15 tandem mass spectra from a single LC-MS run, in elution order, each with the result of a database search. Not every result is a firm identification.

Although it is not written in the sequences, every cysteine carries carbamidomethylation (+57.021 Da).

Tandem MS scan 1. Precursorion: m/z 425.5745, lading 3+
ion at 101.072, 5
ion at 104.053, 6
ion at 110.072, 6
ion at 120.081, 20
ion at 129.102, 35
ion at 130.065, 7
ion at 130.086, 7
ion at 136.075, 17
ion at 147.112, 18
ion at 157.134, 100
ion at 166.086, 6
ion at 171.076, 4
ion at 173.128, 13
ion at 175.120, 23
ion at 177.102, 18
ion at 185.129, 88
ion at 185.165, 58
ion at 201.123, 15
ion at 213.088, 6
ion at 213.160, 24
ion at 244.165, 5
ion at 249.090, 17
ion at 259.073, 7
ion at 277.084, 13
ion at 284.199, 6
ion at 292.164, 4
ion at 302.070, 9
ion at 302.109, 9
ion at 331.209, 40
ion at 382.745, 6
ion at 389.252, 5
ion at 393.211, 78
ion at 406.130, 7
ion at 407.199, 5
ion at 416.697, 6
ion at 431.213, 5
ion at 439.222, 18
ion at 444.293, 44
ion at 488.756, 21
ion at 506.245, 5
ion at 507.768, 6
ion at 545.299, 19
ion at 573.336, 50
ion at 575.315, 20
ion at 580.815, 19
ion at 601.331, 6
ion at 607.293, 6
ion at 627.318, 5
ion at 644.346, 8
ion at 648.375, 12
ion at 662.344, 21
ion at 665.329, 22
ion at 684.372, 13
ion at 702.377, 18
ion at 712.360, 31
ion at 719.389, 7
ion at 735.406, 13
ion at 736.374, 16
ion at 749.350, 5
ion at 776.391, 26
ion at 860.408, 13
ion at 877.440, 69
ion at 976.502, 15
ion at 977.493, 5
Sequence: IALVTNSGENKK with an M+1 precursor
P(correct): 99%
Modifications: none
Chemical formula: C54H96N16O19
Precursor neutral mass: 1273.702 Da (M+1 peak)
Residues the ladder does not order: G8-E9, N10-K11
Ions assigned: 129.102: y1-H2O, 130.086: y1-NH3, 147.112: y1, 157.134: a2, 185.129: b2, 284.199: int(ALV), 389.252: y3, 439.222: y8^2, 488.756: y9^2, 545.299: y10^2, 575.315: y5, 580.815: y11^2, 644.346: y6-H2O, 662.344: y6, 776.391: y7, 860.408: y8-NH3, 877.440: y8, 976.502: y9

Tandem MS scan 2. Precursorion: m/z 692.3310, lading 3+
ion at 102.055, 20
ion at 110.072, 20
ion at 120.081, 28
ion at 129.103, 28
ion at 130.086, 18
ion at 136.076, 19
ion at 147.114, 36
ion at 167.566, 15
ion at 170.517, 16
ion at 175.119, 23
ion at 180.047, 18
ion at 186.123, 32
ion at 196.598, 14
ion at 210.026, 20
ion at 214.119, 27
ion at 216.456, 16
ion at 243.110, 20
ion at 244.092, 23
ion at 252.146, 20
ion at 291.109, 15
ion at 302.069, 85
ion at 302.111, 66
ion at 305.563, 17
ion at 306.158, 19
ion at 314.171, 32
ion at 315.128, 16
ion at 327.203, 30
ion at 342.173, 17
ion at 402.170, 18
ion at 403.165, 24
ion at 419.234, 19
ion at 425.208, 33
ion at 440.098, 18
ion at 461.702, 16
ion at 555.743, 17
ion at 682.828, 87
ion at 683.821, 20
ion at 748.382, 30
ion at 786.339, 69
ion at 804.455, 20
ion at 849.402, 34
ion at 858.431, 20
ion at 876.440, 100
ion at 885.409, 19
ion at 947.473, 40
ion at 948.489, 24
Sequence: DQNKGNEVNQAQTDLNSAK with an M+1 precursor
P(correct): 90%
Modifications: none
Chemical formula: C82H136N28O35
Precursor neutral mass: 2073.971 Da (M+1 peak)
Residues the ladder does not order: D1-Q2, N3-E7, N9-Q10, T13-A18
Ions assigned: 102.055: imm. E, 129.103: y1-H2O, 130.086: y1-NH3, 147.114: y1, 244.092: b2, 555.743: b10-NH3^2, 748.382: y7, 786.339: b7, 858.431: y8-H2O, 876.440: y8, 885.409: b8, 947.473: y9

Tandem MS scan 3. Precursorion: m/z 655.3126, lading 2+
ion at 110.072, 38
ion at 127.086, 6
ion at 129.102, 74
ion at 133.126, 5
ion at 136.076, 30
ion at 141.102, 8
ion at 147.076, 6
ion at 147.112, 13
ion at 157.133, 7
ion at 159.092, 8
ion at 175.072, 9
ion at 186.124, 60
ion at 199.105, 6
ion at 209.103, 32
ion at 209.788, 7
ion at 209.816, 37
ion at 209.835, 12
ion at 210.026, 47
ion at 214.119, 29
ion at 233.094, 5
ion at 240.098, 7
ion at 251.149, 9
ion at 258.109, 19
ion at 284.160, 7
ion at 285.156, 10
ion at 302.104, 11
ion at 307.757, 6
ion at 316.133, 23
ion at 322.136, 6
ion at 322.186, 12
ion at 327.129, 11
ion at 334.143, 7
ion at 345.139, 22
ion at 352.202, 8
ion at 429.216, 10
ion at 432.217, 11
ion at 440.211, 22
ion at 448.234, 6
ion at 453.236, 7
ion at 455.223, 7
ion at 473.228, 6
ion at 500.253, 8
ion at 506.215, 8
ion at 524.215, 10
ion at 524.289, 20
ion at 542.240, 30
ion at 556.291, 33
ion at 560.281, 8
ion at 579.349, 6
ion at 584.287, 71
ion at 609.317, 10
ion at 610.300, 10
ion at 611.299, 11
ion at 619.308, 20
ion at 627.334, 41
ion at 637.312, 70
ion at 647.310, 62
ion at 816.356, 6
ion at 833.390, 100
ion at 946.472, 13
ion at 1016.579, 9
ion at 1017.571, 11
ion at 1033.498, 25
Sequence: SSTSLWSQNGNK with an M+1 precursor
P(correct): 99%
Modifications: none
Chemical formula: C54H85N17O21
Precursor neutral mass: 1308.611 Da (M+1 peak)
Residues the ladder does not order: N9-N11
Ions assigned: 129.102: y1-H2O, 147.076: a2, 147.112: y1, 159.092: imm. W, 175.072: b2, 258.109: b3-H2O, 345.139: b4-H2O, 432.217: y4, 560.281: y5, 611.299: y11^2, 647.310: y6, 816.356: y7-NH3, 833.390: y7, 946.472: y8, 1033.498: y9

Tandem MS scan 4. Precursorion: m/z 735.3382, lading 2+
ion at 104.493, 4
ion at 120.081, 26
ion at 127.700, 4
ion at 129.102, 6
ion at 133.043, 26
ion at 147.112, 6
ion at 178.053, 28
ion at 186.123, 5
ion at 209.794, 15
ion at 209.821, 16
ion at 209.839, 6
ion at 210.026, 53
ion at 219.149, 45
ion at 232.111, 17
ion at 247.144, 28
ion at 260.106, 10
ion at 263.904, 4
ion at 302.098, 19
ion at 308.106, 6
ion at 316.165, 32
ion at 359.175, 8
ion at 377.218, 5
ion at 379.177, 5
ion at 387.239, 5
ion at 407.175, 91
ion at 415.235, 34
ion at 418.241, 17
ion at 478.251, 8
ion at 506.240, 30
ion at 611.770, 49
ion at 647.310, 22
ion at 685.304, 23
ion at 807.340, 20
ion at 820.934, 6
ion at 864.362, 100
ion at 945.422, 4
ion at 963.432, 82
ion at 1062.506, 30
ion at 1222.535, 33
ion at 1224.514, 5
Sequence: VFCVVGCGGDRDK with an M+1 precursor
P(correct): 99%
Modifications: only the fixed ones
Chemical formula: C60H97N19O20S2
Precursor neutral mass: 1468.662 Da (M+1 peak)
Residues the ladder does not order: G8-D10, R11-D12
Ions assigned: 120.081: imm. F, 129.102: y1-H2O, 133.043: imm. C(cam), 147.112: y1, 219.149: a2, 232.111: int(CV-CO), 247.144: b2, 260.106: int(CV), 308.106: int(FC), 359.175: int(CVV), 379.177: a3, 407.175: b3, 418.241: y3, 478.251: a4, 506.240: b4, 611.770: y11^2, 647.310: y6, 685.304: y12^2, 807.340: y7, 864.362: y8, 945.422: y9-H2O, 963.432: y9, 1062.506: y10, 1222.535: y11

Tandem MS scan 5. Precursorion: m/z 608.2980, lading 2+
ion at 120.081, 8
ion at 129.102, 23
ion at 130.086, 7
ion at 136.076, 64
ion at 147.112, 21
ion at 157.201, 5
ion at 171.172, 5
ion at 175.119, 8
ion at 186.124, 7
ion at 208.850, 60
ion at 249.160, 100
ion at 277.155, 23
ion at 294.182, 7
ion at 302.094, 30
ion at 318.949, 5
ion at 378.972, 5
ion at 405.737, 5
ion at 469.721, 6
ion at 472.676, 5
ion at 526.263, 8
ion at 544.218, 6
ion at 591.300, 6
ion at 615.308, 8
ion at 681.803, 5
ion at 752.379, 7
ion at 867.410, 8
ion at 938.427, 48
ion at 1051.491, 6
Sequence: YIADHGYTFK with an M+1 precursor
P(correct): 99%
Modifications: none
Chemical formula: C58H79N13O16
Precursor neutral mass: 1214.581 Da (M+1 peak)
Residues the ladder does not order: G6-T8
Ions assigned: 120.081: imm. F, 129.102: y1-H2O, 130.086: y1-NH3, 136.076: imm. Y, 147.112: y1, 249.160: a2, 277.155: b2, 294.182: y2, 469.721: y8^2, 526.263: y9^2, 615.308: y5, 752.379: y6, 867.410: y7, 938.427: y8

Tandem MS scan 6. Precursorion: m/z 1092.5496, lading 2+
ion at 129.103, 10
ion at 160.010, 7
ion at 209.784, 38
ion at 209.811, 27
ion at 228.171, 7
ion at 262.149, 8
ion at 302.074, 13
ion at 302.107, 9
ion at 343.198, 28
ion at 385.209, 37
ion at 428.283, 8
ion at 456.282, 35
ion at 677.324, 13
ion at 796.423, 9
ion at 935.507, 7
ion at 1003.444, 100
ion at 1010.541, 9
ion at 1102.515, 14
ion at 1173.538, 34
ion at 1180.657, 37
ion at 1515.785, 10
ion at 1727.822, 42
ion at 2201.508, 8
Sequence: VKDIPDGATIAVPNDATNESR with an M+1 precursor
P(correct): 90%
Modifications: none
Chemical formula: C91H151N27O35
Precursor neutral mass: 2183.085 Da (M+1 peak)
Residues the ladder does not order: V1-K2, P5-A8, T9-I10, P13-D15, A16-E19, S20-R21
Ions assigned: 228.171: b2, 262.149: y2, 343.198: b3, 456.282: b4, 677.324: y6, 796.423: b8, 1003.444: y9, 1010.541: b10, 1102.515: y10, 1173.538: y11, 1180.657: b12, 1727.822: y17

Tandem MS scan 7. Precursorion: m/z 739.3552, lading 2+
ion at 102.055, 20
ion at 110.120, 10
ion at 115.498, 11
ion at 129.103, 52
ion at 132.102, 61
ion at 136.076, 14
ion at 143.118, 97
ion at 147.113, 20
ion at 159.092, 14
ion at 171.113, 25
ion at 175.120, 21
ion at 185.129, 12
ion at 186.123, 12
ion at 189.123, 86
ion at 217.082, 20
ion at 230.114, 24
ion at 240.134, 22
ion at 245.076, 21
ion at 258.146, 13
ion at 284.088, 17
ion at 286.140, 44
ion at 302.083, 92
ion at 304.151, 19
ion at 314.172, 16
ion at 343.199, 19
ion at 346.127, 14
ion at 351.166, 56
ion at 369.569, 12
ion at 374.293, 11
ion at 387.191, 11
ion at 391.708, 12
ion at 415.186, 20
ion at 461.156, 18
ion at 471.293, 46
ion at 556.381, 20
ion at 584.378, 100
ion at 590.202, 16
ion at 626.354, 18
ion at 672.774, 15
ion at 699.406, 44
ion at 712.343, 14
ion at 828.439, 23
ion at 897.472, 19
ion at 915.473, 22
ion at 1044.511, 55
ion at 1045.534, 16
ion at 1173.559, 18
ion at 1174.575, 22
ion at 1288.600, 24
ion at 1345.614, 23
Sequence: KTQIIDESEEDGI with an M+1 precursor
P(correct): 99%
Modifications: none
Chemical formula: C61H101N15O27
Precursor neutral mass: 1476.696 Da (M+1 peak)
Residues the ladder does not order: K1-I4
Ions assigned: 102.055: imm. E, 132.102: y1, 171.113: y2-H2O, 189.123: y2, 217.082: int(ES), 230.114: int(TQ), 245.076: int(DE), 286.140: y3-H2O, 304.151: y3, 343.199: int(TQI), 346.127: int(ESE), 415.186: y4-H2O, 471.293: b4, 556.381: a5, 584.378: b5, 699.406: b6, 828.439: b7, 897.472: b8-H2O, 915.473: b8, 1044.511: b9, 1173.559: b10, 1288.600: b11, 1345.614: b12

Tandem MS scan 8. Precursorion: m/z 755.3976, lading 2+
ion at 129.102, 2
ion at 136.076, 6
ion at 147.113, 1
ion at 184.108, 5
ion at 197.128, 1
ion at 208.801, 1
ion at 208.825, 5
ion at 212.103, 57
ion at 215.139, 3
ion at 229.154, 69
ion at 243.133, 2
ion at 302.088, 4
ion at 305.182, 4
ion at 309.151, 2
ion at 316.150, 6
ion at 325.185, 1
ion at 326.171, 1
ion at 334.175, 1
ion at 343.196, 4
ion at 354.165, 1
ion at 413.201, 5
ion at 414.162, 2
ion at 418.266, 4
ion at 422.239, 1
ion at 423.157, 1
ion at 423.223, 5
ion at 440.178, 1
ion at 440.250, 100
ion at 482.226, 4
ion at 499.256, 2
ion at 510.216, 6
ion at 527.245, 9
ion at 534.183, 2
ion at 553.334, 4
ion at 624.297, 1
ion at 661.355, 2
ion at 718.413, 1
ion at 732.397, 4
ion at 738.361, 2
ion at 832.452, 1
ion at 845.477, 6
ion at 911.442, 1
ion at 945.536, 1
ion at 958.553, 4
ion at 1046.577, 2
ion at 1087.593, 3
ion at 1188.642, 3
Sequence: LGYETLNGSGVITGK with an M+1 precursor
P(correct): 90%
Modifications: none
Chemical formula: C66H109N17O23
Precursor neutral mass: 1508.781 Da (M+1 peak)
Residues the ladder does not order: L1-Y3, G8-V11, T13-G14
Ions assigned: 129.102: y1-H2O, 136.076: imm. Y, 147.113: y1, 305.182: y3, 334.175: b3, 418.266: y4, 718.413: y8, 832.452: y9, 945.536: y10, 1046.577: y11

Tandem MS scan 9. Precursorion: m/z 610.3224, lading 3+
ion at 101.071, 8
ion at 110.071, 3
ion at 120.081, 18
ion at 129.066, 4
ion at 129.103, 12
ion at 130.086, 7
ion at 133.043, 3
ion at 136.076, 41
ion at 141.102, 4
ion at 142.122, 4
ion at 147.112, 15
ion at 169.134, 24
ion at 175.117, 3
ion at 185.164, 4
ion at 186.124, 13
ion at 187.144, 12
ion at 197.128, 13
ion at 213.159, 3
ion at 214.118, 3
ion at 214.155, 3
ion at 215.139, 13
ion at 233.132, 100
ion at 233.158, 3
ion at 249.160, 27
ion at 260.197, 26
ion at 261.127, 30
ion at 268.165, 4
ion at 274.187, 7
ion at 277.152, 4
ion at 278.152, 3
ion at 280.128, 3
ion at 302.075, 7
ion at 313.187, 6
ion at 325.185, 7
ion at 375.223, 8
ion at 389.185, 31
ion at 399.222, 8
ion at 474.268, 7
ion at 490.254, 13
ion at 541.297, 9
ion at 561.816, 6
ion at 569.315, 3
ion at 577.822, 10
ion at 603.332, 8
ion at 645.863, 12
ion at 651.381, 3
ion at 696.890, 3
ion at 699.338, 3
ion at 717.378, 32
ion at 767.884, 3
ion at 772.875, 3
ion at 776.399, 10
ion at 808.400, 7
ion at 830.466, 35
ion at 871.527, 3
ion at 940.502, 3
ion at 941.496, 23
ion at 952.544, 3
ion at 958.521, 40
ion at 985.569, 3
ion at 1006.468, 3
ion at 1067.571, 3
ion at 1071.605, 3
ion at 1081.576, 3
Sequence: YLCTPAHNLEIIEVR with an M+1 precursor
P(correct): 60%
Precursor neutral mass: 1827.945 Da (M+1 peak)
Ions assigned: 110.071: imm. H, 133.043: imm. C(cam), 136.076: imm. Y, 175.117: y1, 249.160: a2, 274.187: y2, 277.152: b2, 561.816: y9^2, 645.863: y11^2, 767.884: y13-NH3^2, 776.399: y13^2, 871.527: y7, 985.569: y8

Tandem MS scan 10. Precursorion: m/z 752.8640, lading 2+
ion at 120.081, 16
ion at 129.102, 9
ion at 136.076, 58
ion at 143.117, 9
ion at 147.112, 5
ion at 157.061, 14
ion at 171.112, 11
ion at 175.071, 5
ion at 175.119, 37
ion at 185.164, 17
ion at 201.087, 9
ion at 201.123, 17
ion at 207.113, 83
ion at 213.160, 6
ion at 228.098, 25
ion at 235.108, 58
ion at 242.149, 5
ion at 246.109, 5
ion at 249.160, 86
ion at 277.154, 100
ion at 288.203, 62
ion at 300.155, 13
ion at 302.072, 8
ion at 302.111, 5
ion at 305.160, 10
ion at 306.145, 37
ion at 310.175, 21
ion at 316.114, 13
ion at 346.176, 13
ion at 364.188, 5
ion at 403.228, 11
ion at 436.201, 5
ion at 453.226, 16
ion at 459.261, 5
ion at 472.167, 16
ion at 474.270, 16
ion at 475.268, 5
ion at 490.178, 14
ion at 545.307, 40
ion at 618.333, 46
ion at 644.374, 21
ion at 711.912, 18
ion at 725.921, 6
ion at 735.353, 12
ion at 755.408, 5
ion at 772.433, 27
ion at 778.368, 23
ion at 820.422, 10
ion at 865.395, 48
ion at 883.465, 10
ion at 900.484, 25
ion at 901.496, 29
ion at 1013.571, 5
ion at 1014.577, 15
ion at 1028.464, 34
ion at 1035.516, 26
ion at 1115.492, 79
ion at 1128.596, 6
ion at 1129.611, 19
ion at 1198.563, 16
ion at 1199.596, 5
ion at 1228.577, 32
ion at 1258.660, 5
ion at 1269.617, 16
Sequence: SFAYSQTYFVYK with an M+1 precursor
P(correct): 99%
Modifications: none
Chemical formula: C74H98N14O20
Precursor neutral mass: 1503.713 Da (M+1 peak)
Residues the ladder does not order: S1-F2, S5-Q6, T7-V10
Ions assigned: 120.081: imm. F, 129.102: y1-H2O, 136.076: imm. Y, 147.112: y1, 207.113: a2, 235.108: b2, 306.145: b3, 310.175: y2, 820.422: y6, 1035.516: y8, 1198.563: y9, 1269.617: y10

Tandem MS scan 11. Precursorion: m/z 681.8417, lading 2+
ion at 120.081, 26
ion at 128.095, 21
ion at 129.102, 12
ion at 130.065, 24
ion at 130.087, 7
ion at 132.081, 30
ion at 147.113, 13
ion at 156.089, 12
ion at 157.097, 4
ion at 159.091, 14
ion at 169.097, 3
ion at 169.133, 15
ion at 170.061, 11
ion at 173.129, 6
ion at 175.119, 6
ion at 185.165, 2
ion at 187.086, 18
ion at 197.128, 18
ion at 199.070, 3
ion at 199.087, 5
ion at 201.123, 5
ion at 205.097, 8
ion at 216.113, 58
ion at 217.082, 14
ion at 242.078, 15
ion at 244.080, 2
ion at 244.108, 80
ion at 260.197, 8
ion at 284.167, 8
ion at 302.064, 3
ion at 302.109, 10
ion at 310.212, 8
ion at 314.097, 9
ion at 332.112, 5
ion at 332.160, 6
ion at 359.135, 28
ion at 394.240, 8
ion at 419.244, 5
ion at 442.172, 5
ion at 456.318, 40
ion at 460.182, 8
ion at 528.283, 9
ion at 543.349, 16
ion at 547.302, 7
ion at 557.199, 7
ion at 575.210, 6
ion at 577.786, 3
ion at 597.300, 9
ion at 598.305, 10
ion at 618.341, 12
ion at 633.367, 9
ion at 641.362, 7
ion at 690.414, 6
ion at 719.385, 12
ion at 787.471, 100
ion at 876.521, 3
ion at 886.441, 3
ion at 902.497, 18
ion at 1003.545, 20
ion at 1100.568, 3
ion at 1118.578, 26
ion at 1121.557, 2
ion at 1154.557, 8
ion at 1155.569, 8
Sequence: GWDTDPFSPVIK with an M+1 precursor
P(correct): 99%
Modifications: none
Chemical formula: C64H92N14O19
Precursor neutral mass: 1361.669 Da (M+1 peak)
Residues the ladder does not order: G1-W2, P9-V10
Ions assigned: 120.081: imm. F, 129.102: y1-H2O, 130.087: y1-NH3, 147.113: y1, 159.091: imm. W, 169.133: int(PV-CO), 197.128: int(PV), 199.070: int(DT-H2O), 216.113: a2, 217.082: int(DT), 244.108: b2, 260.197: y2, 310.212: int(PVI), 314.097: int(DTD-H2O), 332.112: int(DTD), 332.160: int(PFS), 359.135: b3, 394.240: y7^2, 442.172: b4-H2O, 456.318: y4, 460.182: b4, 528.283: int(PFSPV), 543.349: y5, 557.199: b5-H2O, 575.210: b5, 641.362: int(PFSPVI), 690.414: y6, 787.471: y7, 902.497: y8, 1003.545: y9, 1100.568: y10-H2O, 1118.578: y10

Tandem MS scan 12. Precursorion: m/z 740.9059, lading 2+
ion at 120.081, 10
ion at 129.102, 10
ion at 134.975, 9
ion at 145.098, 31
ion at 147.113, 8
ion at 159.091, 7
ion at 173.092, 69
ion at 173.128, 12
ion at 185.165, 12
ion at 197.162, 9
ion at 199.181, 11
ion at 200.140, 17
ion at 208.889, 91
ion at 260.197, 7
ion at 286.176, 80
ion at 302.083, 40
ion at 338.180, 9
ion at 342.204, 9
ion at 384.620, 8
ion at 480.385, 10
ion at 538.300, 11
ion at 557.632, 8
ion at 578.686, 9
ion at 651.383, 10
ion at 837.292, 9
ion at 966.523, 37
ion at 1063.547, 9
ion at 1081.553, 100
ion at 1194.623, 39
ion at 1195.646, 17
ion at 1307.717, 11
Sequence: TALIDSDLLTVYR with an M+1 precursor
P(correct): 99%
Modifications: none
Chemical formula: C66H110N16O22
Precursor neutral mass: 1479.797 Da (M+1 peak)
Residues the ladder does not order: T1-A2, S6-L8, T10-V11, Y12-R13
Ions assigned: 145.098: a2, 173.092: b2, 286.176: b3, 338.180: y2, 342.204: int(LID), 538.300: y4, 651.383: y5, 966.523: y8, 1063.547: y9-H2O, 1081.553: y9, 1194.623: y10, 1307.717: y11

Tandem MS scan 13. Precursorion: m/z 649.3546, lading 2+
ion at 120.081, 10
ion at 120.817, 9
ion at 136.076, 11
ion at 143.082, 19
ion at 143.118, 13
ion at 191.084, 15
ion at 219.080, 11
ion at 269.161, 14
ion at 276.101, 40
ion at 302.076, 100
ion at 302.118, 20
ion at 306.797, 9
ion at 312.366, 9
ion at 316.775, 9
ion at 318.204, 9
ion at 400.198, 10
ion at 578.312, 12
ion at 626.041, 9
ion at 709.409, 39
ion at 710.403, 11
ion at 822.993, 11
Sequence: SMGITVPVIMHL
P(correct): 90%
Modifications: none
Chemical formula: C58H100N14O15S2
Precursor neutral mass: 1296.695 Da
Peptide ends: one end was not made by the enzyme
Residues the ladder does not order: S1-M2, I4-V6, P7-I9, H11-L12
Ions assigned: 191.084: a2, 219.080: b2, 269.161: y2, 276.101: b3, 400.198: y3, 578.312: int(PVIMH), 709.409: y6

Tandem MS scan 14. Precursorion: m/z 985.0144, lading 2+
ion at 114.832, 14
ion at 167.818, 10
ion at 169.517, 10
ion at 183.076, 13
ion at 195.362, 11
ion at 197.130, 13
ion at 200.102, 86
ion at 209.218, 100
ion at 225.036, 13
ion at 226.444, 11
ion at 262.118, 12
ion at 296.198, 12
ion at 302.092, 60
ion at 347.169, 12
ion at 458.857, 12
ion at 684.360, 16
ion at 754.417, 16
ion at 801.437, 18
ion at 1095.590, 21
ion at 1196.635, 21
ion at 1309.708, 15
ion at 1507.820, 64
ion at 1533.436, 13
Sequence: AQFNPTLTTNFLGTLMAK with an M+1 precursor
P(correct): 85%
Modifications: none
Chemical formula: C89H142N22O26S
Precursor neutral mass: 1968.014 Da (M+1 peak)
Residues the ladder does not order: A1-Q2, P5-T6, T9-K18
Ions assigned: 183.076: b2-NH3, 200.102: b2, 262.118: int(FN), 347.169: b3, 754.417: y14^2, 1095.590: y10, 1196.635: y11, 1309.708: y12, 1507.820: y14

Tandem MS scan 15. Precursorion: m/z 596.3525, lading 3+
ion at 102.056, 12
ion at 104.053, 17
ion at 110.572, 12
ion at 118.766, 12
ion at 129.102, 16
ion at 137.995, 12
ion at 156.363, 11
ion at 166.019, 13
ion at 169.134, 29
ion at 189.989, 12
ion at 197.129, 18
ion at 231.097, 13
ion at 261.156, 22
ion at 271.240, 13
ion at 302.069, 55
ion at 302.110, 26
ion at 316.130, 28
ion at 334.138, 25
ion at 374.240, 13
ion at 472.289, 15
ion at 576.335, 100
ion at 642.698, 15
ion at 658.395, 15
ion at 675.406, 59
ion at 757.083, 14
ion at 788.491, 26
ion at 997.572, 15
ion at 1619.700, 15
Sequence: VPVITGSLTELVTTLNK with an M+2 precursor
P(correct): 90%
Modifications: none
Chemical formula: C80H141N19O26
Precursor neutral mass: 1786.036 Da (M+2 peak)
Residues the ladder does not order: V1-P2, V3-E10, N16-K17
Ions assigned: 102.056: imm. E, 129.102: y1-H2O, 169.134: a2, 197.129: b2, 231.097: int(TE), 261.156: y2, 374.240: y3, 576.335: y5, 675.406: y6, 788.491: y7

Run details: Sample conditions: organism: Liquorilactobacillus hordei; strain: TMW 1.1822; material: whole culture cells; treatment: none (single culture); time: 10 hour; medium: water kefir medium. The peptides result from digestion with trypsin. Fragment spectra were generated by HCD and measured on Q Exactive HF.